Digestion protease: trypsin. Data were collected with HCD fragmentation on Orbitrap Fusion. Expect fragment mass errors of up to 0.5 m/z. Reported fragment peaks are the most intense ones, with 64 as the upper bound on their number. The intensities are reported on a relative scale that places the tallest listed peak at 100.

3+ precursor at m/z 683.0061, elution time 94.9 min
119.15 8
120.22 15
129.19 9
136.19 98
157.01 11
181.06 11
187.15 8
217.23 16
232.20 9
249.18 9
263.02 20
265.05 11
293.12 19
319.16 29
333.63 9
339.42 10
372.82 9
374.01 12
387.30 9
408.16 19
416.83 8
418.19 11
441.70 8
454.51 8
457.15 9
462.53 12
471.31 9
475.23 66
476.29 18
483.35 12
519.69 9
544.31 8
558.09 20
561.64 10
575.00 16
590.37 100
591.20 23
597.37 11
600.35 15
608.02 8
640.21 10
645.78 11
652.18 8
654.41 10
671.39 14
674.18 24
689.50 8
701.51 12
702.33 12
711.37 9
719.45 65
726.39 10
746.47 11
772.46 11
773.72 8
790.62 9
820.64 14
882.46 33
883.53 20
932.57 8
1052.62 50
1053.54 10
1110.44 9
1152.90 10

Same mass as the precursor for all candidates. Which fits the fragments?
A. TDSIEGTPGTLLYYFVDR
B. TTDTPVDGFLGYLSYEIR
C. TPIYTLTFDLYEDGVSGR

C (TPIYTLTFDLYEDGVSGR). b and y ions with a match: 3 for A, 1 for B and 12 for C.

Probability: 0.99
Annotation: 120.22 (immonium F), 136.19 (immonium Y), 181.06 (b2-18), 232.20 (y2), 319.16 (y3), 418.19 (y4), 441.70 (y8^2), 475.23 (y5 or b4), 590.37 (y6), 591.20 (y6 M+1), 689.50 (b6), 719.45 (y7), 772.46 (b7-18), 790.62 (b7), 882.46 (y8), 883.53 (y8 M+1), 1052.62 (b9), 1053.54 (b9 M+1), 1110.44 (y10)